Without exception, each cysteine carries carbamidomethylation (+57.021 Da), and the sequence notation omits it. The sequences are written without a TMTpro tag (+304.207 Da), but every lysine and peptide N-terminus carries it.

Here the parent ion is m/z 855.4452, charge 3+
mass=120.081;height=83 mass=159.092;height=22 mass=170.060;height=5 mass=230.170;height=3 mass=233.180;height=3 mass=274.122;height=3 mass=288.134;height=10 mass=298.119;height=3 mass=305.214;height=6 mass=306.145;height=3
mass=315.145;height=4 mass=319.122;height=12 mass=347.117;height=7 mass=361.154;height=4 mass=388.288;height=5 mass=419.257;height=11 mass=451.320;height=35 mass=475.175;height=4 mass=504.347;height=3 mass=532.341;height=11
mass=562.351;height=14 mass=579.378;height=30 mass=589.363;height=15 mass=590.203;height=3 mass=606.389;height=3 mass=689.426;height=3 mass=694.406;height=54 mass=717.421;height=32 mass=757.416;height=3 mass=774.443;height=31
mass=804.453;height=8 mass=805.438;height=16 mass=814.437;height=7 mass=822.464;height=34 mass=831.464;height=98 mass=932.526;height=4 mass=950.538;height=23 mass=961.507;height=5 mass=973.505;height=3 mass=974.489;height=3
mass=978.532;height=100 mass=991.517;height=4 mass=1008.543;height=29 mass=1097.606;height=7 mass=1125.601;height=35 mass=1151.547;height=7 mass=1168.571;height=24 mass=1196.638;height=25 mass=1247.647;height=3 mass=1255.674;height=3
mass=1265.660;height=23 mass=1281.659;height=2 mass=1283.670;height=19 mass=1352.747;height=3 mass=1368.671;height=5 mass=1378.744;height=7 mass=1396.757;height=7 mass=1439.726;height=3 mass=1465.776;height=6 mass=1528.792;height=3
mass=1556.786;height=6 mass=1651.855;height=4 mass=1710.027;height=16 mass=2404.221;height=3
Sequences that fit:
- NLGQGGFFASLCWQDQK: 99%
Modified residues: only the fixed ones
Theoretical neutral mass: 2563.3139 Da
Precursor error: -0.0 ppm
Bond coverage: 16 of 16
Protein's organism: Rattus norvegicus
Neutral mass: 2563.314 Da
Order taken from the database: none
Peak assignments:
  120.081 Imm-F
  159.092 Imm-W
  274.122 int LC
  288.134 int FAS-H2O
  305.214 cleaved tag
  306.145 int FAS
  315.145 int WQ
  319.122 int CW-CO
  347.117 int CW
  361.154 int SLC
  419.257 b1+
  451.320 y1+
  475.175 int CWQ
  504.347 a2+
  532.341 b2+
  562.351 y2-NH3+
  579.378 y2+
  589.363 b3+
  590.203 int CWQD
  689.426 a4+
  694.406 y3+
  717.421 b4+
  757.416 b5-NH3+
  774.443 b5+
  804.453 y4-H2O+
  805.438 y4-NH3+
  814.437 b6-NH3+
  822.464 y4+
  831.464 b6+
  950.538 a7+
  961.507 b7-NH3+
  978.532 b7+
  991.517 y5-NH3+
  1008.543 y5+
  1097.606 a8+
  1125.601 b8+
  1151.547 y6-NH3+
  1168.571 y6+
  1196.638 b9+
  1255.674 a10+
  1265.660 b10-H2O+
  1281.659 y7+
  1283.670 b10+
  1378.744 b11-H2O+
  1396.757 b11+
  1439.726 y9+
  1528.792 a12+
  1556.786 b12+

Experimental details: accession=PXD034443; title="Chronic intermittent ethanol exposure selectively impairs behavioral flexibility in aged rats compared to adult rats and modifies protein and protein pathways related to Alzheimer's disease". Sample: Rattus norvegicus. The sample: material: hippocampus; time: aged (70 weeks old at start); tmt mix: ethanol gavage and water gavage rats; fraction: 15. Digest: trypsin. Run on Q Exactive HF.